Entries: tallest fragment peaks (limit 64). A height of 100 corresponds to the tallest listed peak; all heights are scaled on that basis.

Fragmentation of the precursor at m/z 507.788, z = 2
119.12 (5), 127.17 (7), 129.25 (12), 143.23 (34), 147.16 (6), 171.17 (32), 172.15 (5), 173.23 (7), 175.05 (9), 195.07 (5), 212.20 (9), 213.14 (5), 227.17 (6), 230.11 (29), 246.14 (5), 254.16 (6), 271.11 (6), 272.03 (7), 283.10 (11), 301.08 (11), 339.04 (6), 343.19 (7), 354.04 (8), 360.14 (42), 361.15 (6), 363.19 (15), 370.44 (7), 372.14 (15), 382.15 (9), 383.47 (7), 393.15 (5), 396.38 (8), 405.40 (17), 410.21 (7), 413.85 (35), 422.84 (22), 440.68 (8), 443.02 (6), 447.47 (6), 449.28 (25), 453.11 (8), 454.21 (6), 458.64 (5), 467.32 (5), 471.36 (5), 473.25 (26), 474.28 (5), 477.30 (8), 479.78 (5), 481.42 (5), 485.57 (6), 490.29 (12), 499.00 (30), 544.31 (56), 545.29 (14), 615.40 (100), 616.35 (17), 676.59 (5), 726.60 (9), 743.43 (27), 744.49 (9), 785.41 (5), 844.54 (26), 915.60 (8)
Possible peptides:
#1 VATQAALGQR - 0.99
Modified residues: none
Monoisotopic mass: 1013.5618 Da
Matched intensity: 64%
Bond coverage: 8 of 9
Observed mass: 1013.561 Da
Ions assigned: 143.23 = a2 | 171.17 = b2 | 175.05 = y1 | 254.16 = b3-H2O | 343.19 = y3-NH3 | 360.14 = y3 | 361.15 = y3 iso1 | 372.14 = a4 or y7 2+ | 382.15 = b4-H2O | 413.85 = y8-H2O 2+ | 422.84 = y8 2+ | 449.28 = y9-H2O 2+ | 471.36 = b5 | 473.25 = y4 | 474.28 = y4 iso1 | 499.00 = precursor-H2O 2+ | 544.31 = y5 | 545.29 = y5 iso1 | 615.40 = y6 | 616.35 = y6 iso1 | 743.43 = y7 | 744.49 = y7 iso1 | 844.54 = y8 | 915.60 = y9

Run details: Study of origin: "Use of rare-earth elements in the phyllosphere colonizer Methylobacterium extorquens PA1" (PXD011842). The sample analysed here came from Methylorubrum extorquens PA1. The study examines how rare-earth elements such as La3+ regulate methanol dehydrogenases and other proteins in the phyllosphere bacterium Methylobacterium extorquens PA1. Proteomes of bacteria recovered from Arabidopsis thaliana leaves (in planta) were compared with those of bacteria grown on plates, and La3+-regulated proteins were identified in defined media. Experimental condition: strain: PA1; material: bacterial cells; setting: in planta (Arabidopsis thaliana phyllosphere). Enzymatic digestion was performed using trypsin. Which instrument and fragmentation? Orbitrap Fusion and HCD. Fragment m/z values are accurate only to about 0.5.